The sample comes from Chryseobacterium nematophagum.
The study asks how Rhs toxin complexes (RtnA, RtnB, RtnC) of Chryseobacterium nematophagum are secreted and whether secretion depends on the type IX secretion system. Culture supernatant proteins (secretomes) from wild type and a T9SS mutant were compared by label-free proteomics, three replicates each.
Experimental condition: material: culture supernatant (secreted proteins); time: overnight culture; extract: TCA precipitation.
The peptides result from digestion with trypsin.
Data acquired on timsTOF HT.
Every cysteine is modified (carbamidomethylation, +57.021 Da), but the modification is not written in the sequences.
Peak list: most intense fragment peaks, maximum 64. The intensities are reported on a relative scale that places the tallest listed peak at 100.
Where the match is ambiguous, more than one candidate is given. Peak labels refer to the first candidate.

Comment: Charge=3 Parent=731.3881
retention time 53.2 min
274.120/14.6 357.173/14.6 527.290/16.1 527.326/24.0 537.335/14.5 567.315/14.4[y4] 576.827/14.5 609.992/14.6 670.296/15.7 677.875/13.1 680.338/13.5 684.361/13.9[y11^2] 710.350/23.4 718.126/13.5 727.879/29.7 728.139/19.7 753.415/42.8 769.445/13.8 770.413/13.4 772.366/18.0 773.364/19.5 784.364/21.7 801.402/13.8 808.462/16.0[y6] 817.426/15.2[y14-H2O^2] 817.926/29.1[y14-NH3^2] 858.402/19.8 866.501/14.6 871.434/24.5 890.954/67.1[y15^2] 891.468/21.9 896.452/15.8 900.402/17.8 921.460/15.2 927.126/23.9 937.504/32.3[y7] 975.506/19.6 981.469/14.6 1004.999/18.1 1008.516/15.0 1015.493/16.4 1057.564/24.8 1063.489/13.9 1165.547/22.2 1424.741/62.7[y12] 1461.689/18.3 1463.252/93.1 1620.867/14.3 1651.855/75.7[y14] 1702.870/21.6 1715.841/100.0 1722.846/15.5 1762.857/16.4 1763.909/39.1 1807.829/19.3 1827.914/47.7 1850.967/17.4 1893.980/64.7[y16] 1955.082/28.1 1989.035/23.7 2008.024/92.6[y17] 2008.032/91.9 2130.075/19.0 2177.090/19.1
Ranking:
#1 ALNIENLGSETIEQLYKEK	0.99
Chemical formula: C96H158N24O34; Theoretical neutral mass: 2191.1372 Da; Precursor error: +2.4 ppm; Organism: Chryseobacterium nematophagum